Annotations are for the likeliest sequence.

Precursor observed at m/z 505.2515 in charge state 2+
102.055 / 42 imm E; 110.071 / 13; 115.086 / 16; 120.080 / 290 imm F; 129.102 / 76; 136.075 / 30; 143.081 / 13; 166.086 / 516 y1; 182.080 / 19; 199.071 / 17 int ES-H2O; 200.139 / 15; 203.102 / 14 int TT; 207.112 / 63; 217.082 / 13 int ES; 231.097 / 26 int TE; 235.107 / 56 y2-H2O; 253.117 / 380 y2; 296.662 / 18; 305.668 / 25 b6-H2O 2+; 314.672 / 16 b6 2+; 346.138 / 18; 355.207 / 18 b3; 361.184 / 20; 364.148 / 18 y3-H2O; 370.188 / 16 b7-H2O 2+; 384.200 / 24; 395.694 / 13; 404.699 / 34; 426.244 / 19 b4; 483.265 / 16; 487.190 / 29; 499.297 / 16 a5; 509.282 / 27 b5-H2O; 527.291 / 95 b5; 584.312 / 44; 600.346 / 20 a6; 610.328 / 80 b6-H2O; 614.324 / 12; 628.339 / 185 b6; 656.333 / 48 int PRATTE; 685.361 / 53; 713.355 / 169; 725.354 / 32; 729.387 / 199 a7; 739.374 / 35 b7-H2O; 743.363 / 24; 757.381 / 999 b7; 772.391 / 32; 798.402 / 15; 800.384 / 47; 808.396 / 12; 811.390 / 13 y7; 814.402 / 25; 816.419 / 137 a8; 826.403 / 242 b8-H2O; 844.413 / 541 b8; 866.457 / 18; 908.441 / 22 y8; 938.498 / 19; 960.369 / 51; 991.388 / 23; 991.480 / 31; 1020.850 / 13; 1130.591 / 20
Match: TPRATTESF
Confidence: 0.99
Modifications: none | Chemical formula: C43H68N12O16 | Precursor mass error: +0.8 ppm | Cleavages seen: 8 of 8 | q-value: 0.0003

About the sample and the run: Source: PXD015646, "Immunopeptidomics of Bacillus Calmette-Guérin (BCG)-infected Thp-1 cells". Conditions of this sample: organism: Homo sapiens infected with Mycobacterium bovis BCG; strain: THP-1; material: macrophage-like cells (PMA-differentiated); treatment: infection with BCG-GFP; extract: HLA class I-bound peptides (W6/32 immunoprecipitation); fraction: pooled odd HPLC fractions. A protease was not used on the sample before the peptides were measured. The measurements were made on Orbitrap Fusion Lumos.